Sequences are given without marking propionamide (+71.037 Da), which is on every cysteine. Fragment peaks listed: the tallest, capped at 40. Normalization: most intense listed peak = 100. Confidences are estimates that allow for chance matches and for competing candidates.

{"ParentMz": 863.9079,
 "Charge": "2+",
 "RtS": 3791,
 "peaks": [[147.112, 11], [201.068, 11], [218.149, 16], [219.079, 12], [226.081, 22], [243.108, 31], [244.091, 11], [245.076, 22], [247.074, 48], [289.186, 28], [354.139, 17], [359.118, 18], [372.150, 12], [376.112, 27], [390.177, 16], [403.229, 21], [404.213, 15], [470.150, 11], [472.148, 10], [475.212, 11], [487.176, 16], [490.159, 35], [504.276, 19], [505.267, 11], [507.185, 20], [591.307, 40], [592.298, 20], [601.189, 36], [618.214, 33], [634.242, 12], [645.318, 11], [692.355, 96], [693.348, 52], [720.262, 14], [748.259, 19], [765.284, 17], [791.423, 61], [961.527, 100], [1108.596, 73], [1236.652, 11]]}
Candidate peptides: not identified
Measured neutral mass: 1725.801 Da

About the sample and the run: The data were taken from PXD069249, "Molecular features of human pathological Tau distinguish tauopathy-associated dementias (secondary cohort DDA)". Material from Homo sapiens was analysed. Recorded for this sample: material: brain tissue, Brodmann area 39; extract: sarkosyl-insoluble fraction; clinical group: corticobasal degeneration. Digestion of the proteins employed trypsin. Instrument used: Q Exactive HF. Fragmentation used: HCD.